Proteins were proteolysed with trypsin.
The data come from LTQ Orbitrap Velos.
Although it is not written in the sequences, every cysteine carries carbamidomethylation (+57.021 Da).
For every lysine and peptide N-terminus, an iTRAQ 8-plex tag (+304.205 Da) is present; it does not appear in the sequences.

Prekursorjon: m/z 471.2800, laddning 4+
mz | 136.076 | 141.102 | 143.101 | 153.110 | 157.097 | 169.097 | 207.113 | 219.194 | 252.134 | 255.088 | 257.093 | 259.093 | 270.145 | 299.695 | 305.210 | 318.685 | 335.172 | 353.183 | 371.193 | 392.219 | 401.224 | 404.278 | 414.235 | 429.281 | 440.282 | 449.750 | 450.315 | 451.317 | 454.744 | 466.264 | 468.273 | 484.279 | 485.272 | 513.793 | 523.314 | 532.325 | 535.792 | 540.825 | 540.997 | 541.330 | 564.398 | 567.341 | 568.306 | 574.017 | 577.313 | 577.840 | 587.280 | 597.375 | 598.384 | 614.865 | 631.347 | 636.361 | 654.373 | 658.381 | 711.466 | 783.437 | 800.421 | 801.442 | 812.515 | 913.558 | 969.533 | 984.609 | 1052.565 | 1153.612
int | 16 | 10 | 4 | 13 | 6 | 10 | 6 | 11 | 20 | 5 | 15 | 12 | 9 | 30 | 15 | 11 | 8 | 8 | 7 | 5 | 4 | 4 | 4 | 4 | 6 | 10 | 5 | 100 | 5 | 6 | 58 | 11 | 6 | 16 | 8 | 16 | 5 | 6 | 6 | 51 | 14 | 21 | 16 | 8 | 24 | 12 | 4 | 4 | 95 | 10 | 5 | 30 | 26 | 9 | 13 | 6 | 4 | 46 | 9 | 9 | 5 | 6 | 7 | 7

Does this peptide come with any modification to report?
No modifications to list.

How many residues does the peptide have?
A total of 11 residues.

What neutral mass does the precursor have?
Multiplying (m/z − 1.00728) by 4 gives a neutral mass of 1881.091 Da.

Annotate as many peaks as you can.
- y1 +K, 451.317
- y2 +F, 598.384
- y2^2, 299.695
- y3 +L, 711.466
- y4 +T, 812.515
- y5 +T, 913.558
- y6 +A, 984.609
- y7^2 +P, 541.330
- y8^2 +F, 614.865
- y9^2 +S, 658.381
- b1 +Y, 468.273
- b2 +V, 567.341
- b3 +S, 654.373
- b4 +F, 801.442
- b6 +PA, 969.533
- y7-H2O^2, 532.325
- b3-H2O, 636.361
- b4-H2O, 783.437
- b7-H2O, 1052.565
- b8-H2O, 1153.612
- a1, 440.282
- internal PA-CO, 141.102
- internal PA, 169.097
- internal PAT-H2O, 252.134
- internal PAT, 270.145
- internal PATT, 371.193
- internal PATTLF, 631.347
- Imm-Y, 136.076
- cleaved tag, 305.210

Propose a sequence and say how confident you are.
YVSFPATTLFK
Certainty: 99%

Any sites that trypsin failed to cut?
Zero missed sites.